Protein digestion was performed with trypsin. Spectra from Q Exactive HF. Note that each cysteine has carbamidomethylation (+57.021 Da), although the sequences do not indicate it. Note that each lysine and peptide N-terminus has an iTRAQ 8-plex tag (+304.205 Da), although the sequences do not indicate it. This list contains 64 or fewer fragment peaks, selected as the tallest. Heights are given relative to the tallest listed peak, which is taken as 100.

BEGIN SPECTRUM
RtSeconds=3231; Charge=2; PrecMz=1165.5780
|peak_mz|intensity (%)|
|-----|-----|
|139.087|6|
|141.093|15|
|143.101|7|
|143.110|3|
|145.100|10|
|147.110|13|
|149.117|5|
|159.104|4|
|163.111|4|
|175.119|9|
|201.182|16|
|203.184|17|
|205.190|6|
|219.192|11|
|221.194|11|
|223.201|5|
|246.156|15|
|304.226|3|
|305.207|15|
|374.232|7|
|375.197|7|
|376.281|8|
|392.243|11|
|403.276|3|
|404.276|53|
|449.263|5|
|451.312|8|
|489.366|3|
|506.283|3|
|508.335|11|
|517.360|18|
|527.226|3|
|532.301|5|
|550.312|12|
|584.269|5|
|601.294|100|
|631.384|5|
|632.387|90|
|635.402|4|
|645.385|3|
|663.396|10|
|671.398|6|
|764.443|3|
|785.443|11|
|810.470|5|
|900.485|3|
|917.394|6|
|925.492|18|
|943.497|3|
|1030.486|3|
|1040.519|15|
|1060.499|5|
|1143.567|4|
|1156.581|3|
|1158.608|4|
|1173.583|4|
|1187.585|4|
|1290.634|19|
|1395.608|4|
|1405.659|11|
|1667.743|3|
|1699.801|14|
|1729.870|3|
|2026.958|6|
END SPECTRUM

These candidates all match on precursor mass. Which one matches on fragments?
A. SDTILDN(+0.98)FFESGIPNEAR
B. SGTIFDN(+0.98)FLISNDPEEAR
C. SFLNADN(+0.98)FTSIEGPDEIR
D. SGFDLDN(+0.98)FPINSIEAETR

The peptide is SGTIFDN(+0.98)FLISNDPEEAR (B). b and y ion matches: 4 for A, 19 for B, 2 for C and 3 for D.

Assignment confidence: secure, 99%
Interpreted peaks:
| m/z | ion |
|---|---|
| 175.119 | y1 |
| 246.156 | y2 |
| 375.197 | y3 |
| 601.294 | y5 |
| 917.394 | y8 |
| 1030.486 | y9 |
| 1143.567 | y10 |
| 1290.634 | y11 |
| 1405.659 | y12 |
| 1667.743 | y14 |
| 392.243 | b1 |
| 449.263 | b2 |
| 550.312 | b3 |
| 663.396 | b4 |
| 810.470 | b5 |
| 925.492 | b6 |
| 1040.519 | b7 |
| 1187.585 | b8 |
| 1729.870 | b13 |
| 584.269 | y5-17 |
| 532.301 | b3-18 |
| 645.385 | b4-18 |
| 635.402 | a4 |
| 1156.581 | precursor-18^2+ |